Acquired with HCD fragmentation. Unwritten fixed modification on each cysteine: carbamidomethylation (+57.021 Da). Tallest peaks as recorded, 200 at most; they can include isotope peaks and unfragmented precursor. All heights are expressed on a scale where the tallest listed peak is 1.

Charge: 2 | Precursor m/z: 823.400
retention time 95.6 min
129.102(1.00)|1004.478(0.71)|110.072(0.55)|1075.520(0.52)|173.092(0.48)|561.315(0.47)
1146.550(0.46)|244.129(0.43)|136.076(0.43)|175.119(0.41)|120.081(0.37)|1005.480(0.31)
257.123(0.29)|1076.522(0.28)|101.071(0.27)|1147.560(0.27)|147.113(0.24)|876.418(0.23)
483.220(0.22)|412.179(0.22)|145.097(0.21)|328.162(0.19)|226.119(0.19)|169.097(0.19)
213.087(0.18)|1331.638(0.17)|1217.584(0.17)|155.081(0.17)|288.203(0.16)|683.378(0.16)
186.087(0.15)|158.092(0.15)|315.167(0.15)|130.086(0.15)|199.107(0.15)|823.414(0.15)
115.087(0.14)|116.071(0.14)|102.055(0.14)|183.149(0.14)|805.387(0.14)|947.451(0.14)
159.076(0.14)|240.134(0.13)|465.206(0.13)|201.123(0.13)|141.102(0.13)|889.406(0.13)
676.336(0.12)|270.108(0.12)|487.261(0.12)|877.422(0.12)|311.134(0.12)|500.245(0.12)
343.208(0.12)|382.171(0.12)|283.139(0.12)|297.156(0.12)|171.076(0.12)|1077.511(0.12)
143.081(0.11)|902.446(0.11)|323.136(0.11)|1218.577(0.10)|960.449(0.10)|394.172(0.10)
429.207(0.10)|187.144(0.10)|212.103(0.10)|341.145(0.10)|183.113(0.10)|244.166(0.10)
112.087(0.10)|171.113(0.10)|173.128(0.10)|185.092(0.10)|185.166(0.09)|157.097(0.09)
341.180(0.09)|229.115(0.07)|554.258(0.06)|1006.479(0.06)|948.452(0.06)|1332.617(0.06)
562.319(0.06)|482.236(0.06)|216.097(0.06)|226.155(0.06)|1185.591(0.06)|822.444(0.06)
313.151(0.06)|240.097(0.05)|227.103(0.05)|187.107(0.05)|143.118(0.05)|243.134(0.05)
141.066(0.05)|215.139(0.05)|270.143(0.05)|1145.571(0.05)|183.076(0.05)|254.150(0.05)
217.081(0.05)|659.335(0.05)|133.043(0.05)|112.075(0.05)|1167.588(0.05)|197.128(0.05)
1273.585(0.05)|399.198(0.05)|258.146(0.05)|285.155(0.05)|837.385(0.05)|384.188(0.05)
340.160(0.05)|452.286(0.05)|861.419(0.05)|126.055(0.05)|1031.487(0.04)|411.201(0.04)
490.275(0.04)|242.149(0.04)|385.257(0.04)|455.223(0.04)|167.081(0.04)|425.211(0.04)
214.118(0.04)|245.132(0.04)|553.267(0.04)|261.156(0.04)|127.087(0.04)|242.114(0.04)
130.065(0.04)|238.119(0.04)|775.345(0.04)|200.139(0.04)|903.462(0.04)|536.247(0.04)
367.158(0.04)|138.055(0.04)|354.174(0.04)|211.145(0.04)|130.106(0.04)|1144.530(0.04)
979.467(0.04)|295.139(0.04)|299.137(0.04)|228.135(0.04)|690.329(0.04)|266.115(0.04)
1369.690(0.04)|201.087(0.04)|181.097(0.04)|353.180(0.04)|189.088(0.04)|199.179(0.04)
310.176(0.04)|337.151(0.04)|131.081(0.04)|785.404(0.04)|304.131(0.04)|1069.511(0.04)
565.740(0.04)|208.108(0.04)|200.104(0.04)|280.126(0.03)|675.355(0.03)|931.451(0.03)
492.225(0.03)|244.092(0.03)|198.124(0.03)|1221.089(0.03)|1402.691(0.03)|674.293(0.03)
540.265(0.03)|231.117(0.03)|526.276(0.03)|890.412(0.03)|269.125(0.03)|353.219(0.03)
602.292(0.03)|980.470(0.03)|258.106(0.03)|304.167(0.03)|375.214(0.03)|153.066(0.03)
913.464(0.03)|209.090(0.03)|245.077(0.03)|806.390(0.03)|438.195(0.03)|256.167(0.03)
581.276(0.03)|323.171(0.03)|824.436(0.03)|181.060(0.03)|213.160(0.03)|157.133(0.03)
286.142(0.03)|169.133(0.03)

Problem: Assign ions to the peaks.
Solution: 116.07 -> y1, 187.11 -> y2, 343.21 -> y3, 490.28 -> y4, 561.32 -> y5, 676.34 -> y6, 805.39 -> y7, 876.42 -> y8, 947.45 -> y9, 1004.48 -> y10, 1075.52 -> y11, 1146.55 -> y12, 1217.58 -> y13, 1331.64 -> y14, 1402.69 -> y15, 173.09 -> b2, 244.13 -> b3, 315.17 -> b4, 429.21 -> b5, 500.25 -> b6, 169.10 -> y2-H2O, 155.08 -> b2-H2O, 226.12 -> b3-H2O, 297.16 -> b4-H2O, 411.20 -> b5-H2O, 412.18 -> b5-NH3, 482.24 -> b6-H2O, 483.22 -> b6-NH3, 553.27 -> b7-H2O, 554.26 -> b7-NH3, 145.10 -> a2, 200.10 -> int. AAG, 214.12 -> int. AAA, 257.12 -> int. AAN, 328.16 -> int. AAAN, 375.21 -> int. AFR, 102.06 -> Imm-E, 112.09 -> Imm-R-NH3, 120.08 -> Imm-F, 245.13 -> b3+i, 562.32 -> y5+i, 806.39 -> y7+i, 877.42 -> y8+i, 948.45 -> y9+i, 1005.48 -> y10+i, 1006.48 -> y10+2i, 1076.52 -> y11+i, 1147.56 -> y12+i, 1218.58 -> y13+i

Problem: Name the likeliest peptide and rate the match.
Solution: TAAANAAAGAAEN[Deamidated]AFRAP
Reliability: 99%